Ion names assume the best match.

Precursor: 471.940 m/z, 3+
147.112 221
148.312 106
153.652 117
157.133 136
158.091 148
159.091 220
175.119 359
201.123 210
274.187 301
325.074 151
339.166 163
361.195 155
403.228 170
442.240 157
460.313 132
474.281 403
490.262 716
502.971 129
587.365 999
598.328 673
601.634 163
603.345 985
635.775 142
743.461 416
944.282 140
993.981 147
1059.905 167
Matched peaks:
157.133 a2
158.091 y1-NH3
175.119 y1
274.187 y2
403.228 y3
490.262 y4
603.345 y5
Plausible peptides:
#1 ALQQASVIISEVR (90%)
Modified residues: none; Formula: C61H108N18O20; Matched intensity: 36%; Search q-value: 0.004; Measured neutral mass: 1412.798 Da; Residues whose order the peaks leave open: A1-I8

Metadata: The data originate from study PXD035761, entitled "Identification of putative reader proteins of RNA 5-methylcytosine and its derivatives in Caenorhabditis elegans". Species: Caenorhabditis elegans. The sample: material: whole worm lysate, RNA bait pulldown; time: gravid adult; medium: NGM plates with E. coli HB101. Proteins were proteolysed with trypsin. Instrument for these spectra: Q Exactive. Fragment peaks have been charge-reduced to 1+ wherever their charge could be determined.